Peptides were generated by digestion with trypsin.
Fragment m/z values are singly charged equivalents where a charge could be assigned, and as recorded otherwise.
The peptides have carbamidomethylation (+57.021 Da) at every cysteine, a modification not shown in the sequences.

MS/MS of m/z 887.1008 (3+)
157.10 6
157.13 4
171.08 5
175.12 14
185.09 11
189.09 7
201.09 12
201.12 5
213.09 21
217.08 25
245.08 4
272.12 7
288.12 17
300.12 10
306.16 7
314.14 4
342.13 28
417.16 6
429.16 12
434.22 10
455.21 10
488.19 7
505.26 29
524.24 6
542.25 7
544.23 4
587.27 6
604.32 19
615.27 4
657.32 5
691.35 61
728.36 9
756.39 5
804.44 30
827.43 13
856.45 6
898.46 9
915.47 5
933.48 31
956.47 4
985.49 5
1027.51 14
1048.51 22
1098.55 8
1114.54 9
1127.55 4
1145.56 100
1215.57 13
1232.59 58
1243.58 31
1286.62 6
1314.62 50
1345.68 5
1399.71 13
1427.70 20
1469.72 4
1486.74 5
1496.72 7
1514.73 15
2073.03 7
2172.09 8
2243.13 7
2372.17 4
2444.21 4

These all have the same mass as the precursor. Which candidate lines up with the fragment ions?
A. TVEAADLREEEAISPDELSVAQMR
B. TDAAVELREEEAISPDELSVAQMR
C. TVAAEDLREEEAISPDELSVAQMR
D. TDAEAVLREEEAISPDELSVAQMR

It's D: TDAEAVLREEEAISPDELSVAQMR. A count of matched b and y ions gives 22 for A, 24 for B, 22 for C and 27 for D.

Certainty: 99%
Identified fragments: internal SP-CO at 157.10; y(1) at 175.12; internal SP at 185.09; a(2) at 189.09; internal AE at 201.09; internal IS at 201.12; internal PD at 213.09; b(2) at 217.08; internal DE at 245.08; internal AEA at 272.12; b(3) at 288.12; internal SPD at 300.12; y(2) at 306.16; internal PDE at 342.13; internal SPDE at 429.16; y(3) at 434.22; internal PDEL at 455.21; b(5) at 488.19; y(4) at 505.26; internal PDELS at 542.25; internal REEE at 544.23; b(6) at 587.27; y(5) at 604.32; y(6) at 691.35; y(7) at 804.44; b(8) at 856.45; y(8)-H2O at 915.47; y(8) at 933.48; b(9) at 985.49; y(9) at 1048.51; b(10) at 1114.54; y(10)-H2O at 1127.55; y(10) at 1145.56; y(11)-NH3 at 1215.57; y(11) at 1232.59; b(11) at 1243.58; a(12) at 1286.62; b(12) at 1314.62; y(12) at 1345.68; a(13) at 1399.71; b(13) at 1427.70; a(14) at 1486.74; b(14)-H2O at 1496.72; b(14) at 1514.73; y(18) at 2073.03; y(19) at 2172.09; y(20) at 2243.13; y(21) at 2372.17